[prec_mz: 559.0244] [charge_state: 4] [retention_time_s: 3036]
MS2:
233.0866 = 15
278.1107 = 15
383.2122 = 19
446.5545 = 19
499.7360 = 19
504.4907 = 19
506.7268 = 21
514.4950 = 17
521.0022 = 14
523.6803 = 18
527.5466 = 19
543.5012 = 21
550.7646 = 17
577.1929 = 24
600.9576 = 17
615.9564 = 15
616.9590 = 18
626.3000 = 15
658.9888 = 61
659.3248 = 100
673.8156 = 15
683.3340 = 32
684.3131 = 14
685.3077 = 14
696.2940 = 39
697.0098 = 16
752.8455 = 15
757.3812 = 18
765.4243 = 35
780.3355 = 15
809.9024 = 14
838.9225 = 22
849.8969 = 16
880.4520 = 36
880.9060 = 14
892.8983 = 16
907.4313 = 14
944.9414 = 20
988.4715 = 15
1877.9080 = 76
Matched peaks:
* 765.4243 = y6
* 383.2122 = y6++
* 880.4520 = y7
* 757.3812 = y12++
* 838.9225 = y13++
* 1877.9080 = y15
* 658.9888 = y16+++
* 697.0098 = y17+++
* 659.3248 = y16+++ isotope
Suggested sequence: GSNPSNYNDYIKDYEGLRK (very likely)
Modifications: none
Elemental formula: C97H145N27O34
Share of listed intensity explained: 41%
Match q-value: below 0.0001
Neutral mass: 2232.068 Da

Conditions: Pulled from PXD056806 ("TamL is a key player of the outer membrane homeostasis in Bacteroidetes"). The material is from Flavobacterium johnsoniae. Sample conditions: medium: CYE medium. Proteins were digested with trypsin. Instrument = timsTOF Pro.